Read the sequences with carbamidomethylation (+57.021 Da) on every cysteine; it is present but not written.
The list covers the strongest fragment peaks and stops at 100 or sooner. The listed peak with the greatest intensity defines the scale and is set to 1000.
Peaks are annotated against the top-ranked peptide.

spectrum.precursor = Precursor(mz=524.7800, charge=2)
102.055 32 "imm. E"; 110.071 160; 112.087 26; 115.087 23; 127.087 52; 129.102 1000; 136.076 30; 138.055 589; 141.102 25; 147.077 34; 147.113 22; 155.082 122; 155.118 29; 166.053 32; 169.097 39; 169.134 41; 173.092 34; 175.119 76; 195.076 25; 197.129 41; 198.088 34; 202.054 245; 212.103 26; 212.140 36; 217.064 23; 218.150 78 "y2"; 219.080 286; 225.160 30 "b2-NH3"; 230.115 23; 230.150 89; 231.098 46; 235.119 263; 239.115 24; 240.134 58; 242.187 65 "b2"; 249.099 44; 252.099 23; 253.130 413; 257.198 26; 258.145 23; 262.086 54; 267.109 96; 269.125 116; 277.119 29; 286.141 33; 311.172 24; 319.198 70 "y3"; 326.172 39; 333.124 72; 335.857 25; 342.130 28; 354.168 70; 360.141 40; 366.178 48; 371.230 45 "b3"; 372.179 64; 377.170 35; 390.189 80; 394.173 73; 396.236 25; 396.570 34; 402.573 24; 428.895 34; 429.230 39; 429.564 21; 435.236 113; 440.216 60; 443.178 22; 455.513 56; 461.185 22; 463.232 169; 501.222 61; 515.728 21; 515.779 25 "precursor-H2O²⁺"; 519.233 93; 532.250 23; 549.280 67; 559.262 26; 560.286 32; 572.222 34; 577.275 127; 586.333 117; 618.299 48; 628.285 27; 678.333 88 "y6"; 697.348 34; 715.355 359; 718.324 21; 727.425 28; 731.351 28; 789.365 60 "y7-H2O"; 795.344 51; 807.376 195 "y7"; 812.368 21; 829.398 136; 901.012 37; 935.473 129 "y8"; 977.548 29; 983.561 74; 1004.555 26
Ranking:
1. LKETEETKA (prob. 0.90)
PTMs: none
Share of listed intensity explained: 10%
Bonds covered: 5 of 8
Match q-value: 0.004
From protein: ATP synthase F(0) complex subunit B1, mitochondrial (asb-1, Q20053)
Order not shown by the fragments: T4-E6, K8-A9

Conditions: organism=Caenorhabditis elegans. Sample details: strain: syp-4::ha(ie29); gfp::cosa-1(meIs8); genotype: HA-tagged SYP-4, GFP-tagged COSA-1; material: meiotic nuclei from germline; time: young adult (48 hours after L1); medium: peptone-enriched nematode growth medium with E. coli OP50; treatment: bait: anti-HA antibody (SYP-4::HA); extract: anti-HA immunoprecipitation, in-gel digestion. The digesting enzyme was chymotrypsin.